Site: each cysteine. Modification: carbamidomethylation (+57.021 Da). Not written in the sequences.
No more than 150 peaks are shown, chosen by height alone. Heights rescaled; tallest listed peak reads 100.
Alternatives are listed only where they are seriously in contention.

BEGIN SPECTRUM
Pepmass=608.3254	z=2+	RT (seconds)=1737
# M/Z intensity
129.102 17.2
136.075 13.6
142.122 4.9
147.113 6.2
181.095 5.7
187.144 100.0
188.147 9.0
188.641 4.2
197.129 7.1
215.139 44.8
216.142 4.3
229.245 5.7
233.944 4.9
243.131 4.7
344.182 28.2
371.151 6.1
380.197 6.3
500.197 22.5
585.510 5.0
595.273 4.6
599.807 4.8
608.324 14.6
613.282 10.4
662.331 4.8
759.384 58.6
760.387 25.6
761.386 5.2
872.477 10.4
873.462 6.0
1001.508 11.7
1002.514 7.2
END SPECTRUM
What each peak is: 129.102 = y1-H2O, 147.113 = y1, 187.144 = a2, 188.147 = a2 iso1, 197.129 = b2-H2O, 215.139 = b2, 216.142 = b2 iso1, 243.131 = int(IE), 344.182 = b3, 371.151 = int(PSGE), 380.197 = y7(2+), 500.197 = int(PSGEE), 599.807 = precursor-NH3(2+), 608.324 = precursor(2+), 613.282 = int(PSGEEI), 662.331 = y6, 759.384 = y7, 760.387 = y7 iso1, 761.386 = y7 iso2, 872.477 = y8, 1001.508 = y9, 1002.514 = y9 iso1
Sequence: TIEIPSGEEIK
Match probability: 0.99
Mods: none
Formula: C53H90N12O20
Error: -2.6 ppm
Explained intensity: 88%
Bond coverage: 5 of 10
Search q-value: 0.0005
Neutral mass: 1214.636 Da
Residues the ladder does not order: T1-I2, S6-I10

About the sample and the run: Conditions of this sample: organism: Plasmodium falciparum. The peptides result from digestion with trypsin. Fragment ions were generated by HCD.